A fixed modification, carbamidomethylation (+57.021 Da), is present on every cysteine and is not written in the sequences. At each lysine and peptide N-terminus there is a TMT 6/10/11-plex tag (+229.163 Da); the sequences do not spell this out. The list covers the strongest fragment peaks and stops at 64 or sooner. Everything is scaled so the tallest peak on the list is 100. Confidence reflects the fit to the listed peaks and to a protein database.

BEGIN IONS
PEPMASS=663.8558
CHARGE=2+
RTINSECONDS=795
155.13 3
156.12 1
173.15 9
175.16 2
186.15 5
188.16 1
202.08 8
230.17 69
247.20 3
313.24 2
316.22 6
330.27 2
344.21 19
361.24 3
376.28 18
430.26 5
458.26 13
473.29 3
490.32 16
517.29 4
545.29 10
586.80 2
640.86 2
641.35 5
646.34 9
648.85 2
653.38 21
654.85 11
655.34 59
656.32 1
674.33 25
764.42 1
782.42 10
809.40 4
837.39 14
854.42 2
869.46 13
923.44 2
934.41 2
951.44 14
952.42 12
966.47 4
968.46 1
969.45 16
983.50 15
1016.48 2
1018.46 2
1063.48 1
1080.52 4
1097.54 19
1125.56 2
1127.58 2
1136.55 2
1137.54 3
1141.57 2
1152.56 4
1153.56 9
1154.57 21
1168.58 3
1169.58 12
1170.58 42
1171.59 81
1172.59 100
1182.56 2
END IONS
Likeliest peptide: NNSEYNK
Match confidence: 99%
Competing matches: -
Elemental formula: C51[13C]8H93N13[15N]2O19 | Calculated monoisotopic mass: 1325.6981 Da | Precursor mass error: -0.8 ppm | Share of listed intensity explained: 48% | Bond coverage: 6 of 6 | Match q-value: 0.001 | Observed mass: 1325.697 Da
Annotated peaks: y1 376.28 | y2 490.32 | y3 653.38 | y4 782.42 | y5 869.46 | y6 983.50 | b1 344.21 | b2 458.26 | b3 545.29 | b4 674.33 | b5 837.39 | b6 951.44 | y2-NH3 473.29 | y4-H2O 764.42 | y6-NH3 966.47 | b4-H2O 656.32 | b6-NH3 934.41 | a1 316.22 | a2 430.26 | a3 517.29 | a4 646.34 | a5 809.40 | a6 923.44 | precursor-H2O²⁺ 654.85 | precursor-NH3²⁺ 655.34 | tag ion 230.17

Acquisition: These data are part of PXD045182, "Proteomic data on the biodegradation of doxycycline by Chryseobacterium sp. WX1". The sample was obtained from Chryseobacterium sp. P567. Recorded for this sample: strain: WX1; material: cells; time: 24 h; medium: doxycycline degradation medium. For digestion, trypsin was used. The peptide ions were fragmented by HCD; the mass spectrometer was Orbitrap Exploris 480.